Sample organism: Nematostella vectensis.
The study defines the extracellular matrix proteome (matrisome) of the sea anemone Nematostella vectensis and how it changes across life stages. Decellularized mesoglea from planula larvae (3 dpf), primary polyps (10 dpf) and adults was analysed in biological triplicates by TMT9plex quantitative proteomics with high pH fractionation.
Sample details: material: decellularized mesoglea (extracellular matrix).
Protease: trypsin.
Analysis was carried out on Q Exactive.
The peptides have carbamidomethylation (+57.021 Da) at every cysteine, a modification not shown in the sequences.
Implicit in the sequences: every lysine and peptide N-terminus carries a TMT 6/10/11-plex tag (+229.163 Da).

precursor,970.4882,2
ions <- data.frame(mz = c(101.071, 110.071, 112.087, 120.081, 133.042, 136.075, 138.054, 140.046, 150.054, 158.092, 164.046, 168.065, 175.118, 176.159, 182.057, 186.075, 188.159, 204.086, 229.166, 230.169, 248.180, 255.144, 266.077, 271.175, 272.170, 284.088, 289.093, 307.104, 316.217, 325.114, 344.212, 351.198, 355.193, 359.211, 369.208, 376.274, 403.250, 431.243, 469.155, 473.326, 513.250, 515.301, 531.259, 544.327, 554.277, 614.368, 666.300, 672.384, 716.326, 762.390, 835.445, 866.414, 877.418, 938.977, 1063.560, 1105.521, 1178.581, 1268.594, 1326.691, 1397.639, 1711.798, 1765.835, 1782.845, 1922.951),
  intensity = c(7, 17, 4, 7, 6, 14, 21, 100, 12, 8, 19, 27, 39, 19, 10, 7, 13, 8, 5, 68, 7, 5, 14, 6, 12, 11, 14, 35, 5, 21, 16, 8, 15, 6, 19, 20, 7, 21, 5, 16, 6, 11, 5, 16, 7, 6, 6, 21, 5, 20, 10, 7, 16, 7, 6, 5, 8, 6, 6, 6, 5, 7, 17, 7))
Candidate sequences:
#1 NSLQYLDDMNTQLR: 99%
Monoisotopic mass: 1938.9672 Da
Precursor error: -2.8 ppm
Explained intensity: 35%
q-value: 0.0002
Protein: Kazrin N-terminal domain-containing protein (NEMVEDRAFT_v1g101137, A7S1Q0)
Position in protein: 208-221
Taxon: Nematostella vectensis
Order taken from the database: L6-D7, M9-L13
Ions assigned:
mz,ion
230.169,tag ion
175.118,y1+
672.384,b4+
431.243,b2+
762.390,y6+
344.212,b1+
544.327,b3+
877.418,y7+
136.075,imm(Y)
835.445,b5+
1178.581,b8+
158.092,y1-NH3+
101.071,imm(Q)
1765.835,b13+
403.250,a2+
1268.594,y10+
1063.560,b7+
271.175,y2-NH3+
316.217,a1+
1105.521,y9+
112.087,imm(R-NH3)